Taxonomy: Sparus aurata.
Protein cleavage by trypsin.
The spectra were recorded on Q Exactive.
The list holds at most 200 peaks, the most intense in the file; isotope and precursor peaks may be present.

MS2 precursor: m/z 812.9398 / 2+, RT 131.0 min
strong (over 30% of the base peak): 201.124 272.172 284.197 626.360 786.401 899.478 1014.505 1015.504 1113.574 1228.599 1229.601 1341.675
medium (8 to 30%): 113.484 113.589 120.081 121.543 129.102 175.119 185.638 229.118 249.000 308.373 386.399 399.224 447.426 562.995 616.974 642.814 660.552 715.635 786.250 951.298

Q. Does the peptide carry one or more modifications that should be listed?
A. Yes, it is modified: carbamidomethylation on C9.

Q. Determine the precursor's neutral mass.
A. From (m/z − 1.00728) × 2 we get 1623.865 Da.

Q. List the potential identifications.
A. IGILDVDLC(+57.02)GPSIPR (confidence 99%)

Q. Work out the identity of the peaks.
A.
mz,ion
175.12,y1
201.12,int(SI)
229.12,int(LD)
272.17,y2
284.20,b3
399.22,int(GILD)
626.36,y6
786.40,y7
899.48,y8
1014.51,y9
1015.50,y9 isotope
1113.57,y10
1228.60,y11
1229.60,y11 isotope
1341.68,y12